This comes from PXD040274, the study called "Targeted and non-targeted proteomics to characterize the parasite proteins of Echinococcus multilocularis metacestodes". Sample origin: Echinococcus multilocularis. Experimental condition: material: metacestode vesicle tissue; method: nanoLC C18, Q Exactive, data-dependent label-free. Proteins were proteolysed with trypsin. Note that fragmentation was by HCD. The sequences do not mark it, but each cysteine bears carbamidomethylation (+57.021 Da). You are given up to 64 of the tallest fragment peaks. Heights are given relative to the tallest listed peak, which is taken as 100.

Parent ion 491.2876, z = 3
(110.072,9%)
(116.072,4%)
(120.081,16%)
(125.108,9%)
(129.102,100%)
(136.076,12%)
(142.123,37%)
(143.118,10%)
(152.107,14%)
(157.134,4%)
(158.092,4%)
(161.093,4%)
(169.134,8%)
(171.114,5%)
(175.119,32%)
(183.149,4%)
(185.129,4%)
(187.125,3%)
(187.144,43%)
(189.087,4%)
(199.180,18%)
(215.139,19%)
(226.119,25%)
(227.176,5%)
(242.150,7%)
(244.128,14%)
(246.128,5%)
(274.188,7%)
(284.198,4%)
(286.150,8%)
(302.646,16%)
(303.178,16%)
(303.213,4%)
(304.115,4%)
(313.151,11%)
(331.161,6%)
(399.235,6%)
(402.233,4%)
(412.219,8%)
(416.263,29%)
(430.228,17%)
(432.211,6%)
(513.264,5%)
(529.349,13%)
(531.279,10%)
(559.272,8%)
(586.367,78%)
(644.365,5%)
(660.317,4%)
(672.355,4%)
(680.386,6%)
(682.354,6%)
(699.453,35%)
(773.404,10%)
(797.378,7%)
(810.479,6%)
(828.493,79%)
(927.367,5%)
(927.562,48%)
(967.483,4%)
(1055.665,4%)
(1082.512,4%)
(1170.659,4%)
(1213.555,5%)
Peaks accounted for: IG-CO internal at 143.118 | y1-NH3 at 158.092 | TS-CO internal at 161.093 | IG internal at 171.114 | y1 at 175.119 | a2 at 187.144 | TS internal at 189.087 | b2 at 215.139 | LQ internal at 242.150 | DK internal at 244.128 | IGL internal at 284.198 | y2-NH3 at 286.150 | y2 at 303.178 | TSD internal at 304.115 | SDK-H2O internal at 313.151 | SDK internal at 331.161 | y3-NH3 at 399.235 | y3 at 416.263 | SDKV internal at 430.228 | TSDK internal at 432.211 | y4 at 529.349 | y5 at 586.367 | b6 at 644.365 | y6 at 699.453 | b7 at 773.404 | y7-H2O at 810.479 | y7 at 828.493 | y8 at 927.562 | y9 at 1055.665
Proposed peptide: LTSDKVEIGLLQR
Assignment confidence: 0.99
Modified residues: none
Elemental formula: C64H114N18O21
Precursor mass error: +0.3 ppm
Intensity explained: 58%
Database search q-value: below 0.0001
Protein: Proteasome subunit alpha type (EmuJ_000864950, A0A068YCM8)
Observed mass: 1470.841 Da
Order taken from the database: L1-T2, S3-D4
Further peaks fit a co-eluting peptide: LIIAVNKMDAVDYSEKR [z=4] - b2 at 227.176 | y2 at 303.213 | y5 at 682.354 | y6 at 797.378 | y8 at 967.483 | y9 at 1082.512 | y10 at 1213.555